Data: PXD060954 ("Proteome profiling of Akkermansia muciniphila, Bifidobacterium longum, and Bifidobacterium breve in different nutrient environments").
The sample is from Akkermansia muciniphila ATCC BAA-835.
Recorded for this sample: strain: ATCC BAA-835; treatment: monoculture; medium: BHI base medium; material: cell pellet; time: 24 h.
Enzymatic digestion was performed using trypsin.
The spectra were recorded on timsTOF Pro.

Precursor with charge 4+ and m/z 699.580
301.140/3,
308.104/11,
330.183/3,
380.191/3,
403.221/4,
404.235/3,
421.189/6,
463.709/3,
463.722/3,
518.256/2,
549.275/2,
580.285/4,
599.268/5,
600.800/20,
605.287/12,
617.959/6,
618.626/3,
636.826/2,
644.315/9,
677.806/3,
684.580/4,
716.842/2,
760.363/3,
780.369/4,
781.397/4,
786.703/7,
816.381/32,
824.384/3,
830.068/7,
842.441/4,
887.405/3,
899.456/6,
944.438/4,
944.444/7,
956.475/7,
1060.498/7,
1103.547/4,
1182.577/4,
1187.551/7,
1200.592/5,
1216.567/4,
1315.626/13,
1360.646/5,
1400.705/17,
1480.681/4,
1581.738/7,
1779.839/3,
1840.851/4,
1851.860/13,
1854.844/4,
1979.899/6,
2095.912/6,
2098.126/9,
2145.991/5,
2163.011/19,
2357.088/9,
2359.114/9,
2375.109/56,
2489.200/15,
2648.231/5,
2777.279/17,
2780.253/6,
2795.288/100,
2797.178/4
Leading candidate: FC[+57.0215]LPNSHVM[+15.9949]IHQVSGGAQGT[-18.0106]ASDVER (0.35)
Measured neutral mass: 2794.291 Da
Peak assignments: 308.104 b2+; 380.191 y7++; 421.189 b3+; 463.722 y9-H2O++; 518.256 y4+; 605.287 y5+; 617.959 b17+++; 816.381 y8+; 830.068 y24+++; 944.444 y9+; 1060.498 b20++; 1216.567 y13+; 1315.626 y14+; 1480.681 b12+; 1840.851 y18+; 1851.860 b17+; 1979.899 b18+; 2145.991 y21-H2O+; 2357.088 y23-H2O+; 2375.109 y23+; 2648.231 y25+; 2795.288 precursor+